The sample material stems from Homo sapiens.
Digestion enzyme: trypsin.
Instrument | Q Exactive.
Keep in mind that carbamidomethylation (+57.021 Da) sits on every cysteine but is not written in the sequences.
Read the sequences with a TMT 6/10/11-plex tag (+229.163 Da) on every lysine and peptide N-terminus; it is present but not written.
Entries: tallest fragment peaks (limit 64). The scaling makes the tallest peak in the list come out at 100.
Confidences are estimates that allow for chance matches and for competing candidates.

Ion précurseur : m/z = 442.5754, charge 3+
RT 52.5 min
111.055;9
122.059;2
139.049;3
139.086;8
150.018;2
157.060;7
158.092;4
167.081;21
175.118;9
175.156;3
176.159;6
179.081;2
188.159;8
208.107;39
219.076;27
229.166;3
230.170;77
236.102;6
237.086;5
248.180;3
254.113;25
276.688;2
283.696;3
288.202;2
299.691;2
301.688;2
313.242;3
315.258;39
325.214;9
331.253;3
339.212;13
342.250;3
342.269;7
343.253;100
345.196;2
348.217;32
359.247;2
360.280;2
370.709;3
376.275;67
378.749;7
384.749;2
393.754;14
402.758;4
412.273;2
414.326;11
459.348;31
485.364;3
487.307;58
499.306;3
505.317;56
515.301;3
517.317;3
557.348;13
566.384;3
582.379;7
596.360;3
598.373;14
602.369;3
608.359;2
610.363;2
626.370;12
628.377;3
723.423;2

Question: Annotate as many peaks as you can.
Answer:
ion	m/z
y1 +K	376.275
y2 +E	505.317
y3 +P	602.369
y3(2+)	301.688
b1 +I	343.253
b3 +VD	557.348
y1-17	359.247
y2-18	487.307
b4-98	626.370
b5-98	723.423
a1	315.258
a2	414.326
cleaved tag	230.170

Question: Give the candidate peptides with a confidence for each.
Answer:
1) IVDS[Phospho]PEK, 0.99

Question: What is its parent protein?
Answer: Kinetochore protein Nuf2 (NUF2, Q9BZD4), residues 244 to 250.

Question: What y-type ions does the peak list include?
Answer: y1, y2 and y3.

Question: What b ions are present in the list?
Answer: b1 and b3.

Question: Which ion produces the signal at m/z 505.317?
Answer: m/z 505.317 corresponds to y2, i.e. the last 2 residues (EK), charge 1+.